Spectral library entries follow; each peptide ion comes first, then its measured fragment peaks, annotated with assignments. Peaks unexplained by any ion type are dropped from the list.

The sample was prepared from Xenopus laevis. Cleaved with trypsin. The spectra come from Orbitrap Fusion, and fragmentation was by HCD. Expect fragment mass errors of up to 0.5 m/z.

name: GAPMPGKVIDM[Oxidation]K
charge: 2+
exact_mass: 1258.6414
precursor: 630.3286
mass: [903.42, 452.42, 904.40, 226.12, 129.13, 566.42, 294.09, 147.09, 357.22, 886.36, 409.21, 1034.53, 887.47, 806.45]
y: [100, 66, 61, 59, 51, 47, 31, 29, 15, 14, 12, 10, 9, 9]
label: ["y8", "y8^2", "y8 iso1", "b3", "b2", "y10^2", "y2", "y1", "b4", "y8-NH3", "y3", "y9", "y8-NH3 iso1", "y7"]
Confidence in the match: very strong